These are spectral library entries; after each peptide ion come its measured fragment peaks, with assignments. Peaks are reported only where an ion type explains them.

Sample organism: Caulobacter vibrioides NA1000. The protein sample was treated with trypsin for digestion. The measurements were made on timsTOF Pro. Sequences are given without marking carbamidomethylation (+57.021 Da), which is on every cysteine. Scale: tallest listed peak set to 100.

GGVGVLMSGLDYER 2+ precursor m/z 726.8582
    (271.137 17) = b4
    (342.210 68) = a5
    (370.206 32) = b5
    (455.295 21) = a6
    (483.285 19) = b6
    (582.249 13) = y4
    (586.334 9) = a7
    (614.329 12) = b7
    (695.333 11) = y5
    (717.850 18) = p-H2O^2+
    (752.354 55) = y6
    (839.382 88) = y7
    (970.430 99) = y8
    (1083.513 100) = y9
    (1182.590 9) = y10
P(correct): 99%

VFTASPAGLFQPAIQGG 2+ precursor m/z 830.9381
    (243.109 10) = y3-H2O
    (261.116 22) = y3
    (282.179 8) = internal PAI
    (330.181 7) = b3-H2O
    (348.187 11) = b3
    (374.200 11) = y4
    (410.237 25) = internal QPAI
    (446.238 7) = internal GLFQ
    (478.265 8) = a5
    (488.249 30) = b5-H2O
    (506.262 8) = b5
    (525.268 9) = y6-NH3
    (542.290 100) = y6
    (614.331 15) = internal PAGLFQ
    (670.347 27) = y7
    (674.353 8) = b7
    (731.371 7) = b8
    (817.410 11) = y8
    (844.458 29) = b9
    (973.513 8) = b10-H2O
    (991.521 21) = b10
    (1091.576 6) = a11
    (1101.571 10) = b11-H2O
    (1119.583 39) = b11
    (1155.608 16) = y12
    (1287.672 15) = b13
    (1400.751 12) = b14
    (1585.828 10) = b16
P(correct): 99%